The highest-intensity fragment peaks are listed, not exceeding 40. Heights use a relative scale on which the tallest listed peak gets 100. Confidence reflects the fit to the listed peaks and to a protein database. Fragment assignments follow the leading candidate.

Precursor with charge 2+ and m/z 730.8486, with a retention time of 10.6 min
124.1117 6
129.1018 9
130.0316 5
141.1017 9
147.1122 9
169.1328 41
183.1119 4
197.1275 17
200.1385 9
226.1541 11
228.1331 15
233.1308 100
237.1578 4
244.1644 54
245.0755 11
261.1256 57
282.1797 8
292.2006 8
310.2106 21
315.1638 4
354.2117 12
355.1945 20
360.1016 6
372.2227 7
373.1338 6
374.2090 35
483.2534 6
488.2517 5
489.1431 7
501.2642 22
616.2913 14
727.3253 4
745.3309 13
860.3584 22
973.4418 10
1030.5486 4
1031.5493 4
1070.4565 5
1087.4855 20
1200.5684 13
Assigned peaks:
| m/z | ion |
|---|---|
| 147.1122 | y1 +K |
| 244.1644 | y2 +P |
| 372.2227 | y3 +Q |
| 501.2642 | y4 +E |
| 616.2913 | y5 +D |
| 745.3309 | y6 +E |
| 860.3584 | y7 +D |
| 973.4418 | y8 +L |
| 1087.4855 | y9 +N |
| 1200.5684 | y10 +L |
| 261.1256 | b2 +M(+15.99)L |
| 374.2090 | b3 +L |
| 488.2517 | b4 +N |
| 129.1018 | y1-H2O |
| 226.1541 | y2-H2O |
| 354.2117 | y3-H2O |
| 355.1945 | y3-NH3 |
| 483.2534 | y4-H2O |
| 727.3253 | y6-H2O |
| 1070.4565 | y9-NH3 |
| 197.1275 | b2-CH4SO |
| 310.2106 | b3-CH4SO |
| 233.1308 | a2 |
| 200.1385 | internal LN-CO |
| 228.1331 | internal LN |
| 245.0755 | internal DE |
| 360.1016 | internal DED |
| 373.1338 | internal DEQ |
| 489.1431 | internal DEDE |
Best match: M(+15.99)LLNLDEDEQPK (prob. 0.99)
Mods: oxidation on M1; Precursor mass error: -2.6 ppm; Observed mass: 1459.683 Da

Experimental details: Species sampled: Arabidopsis thaliana. The sample was digested using trypsin. MS2 spectra: HCD, acquired on Q Exactive HF.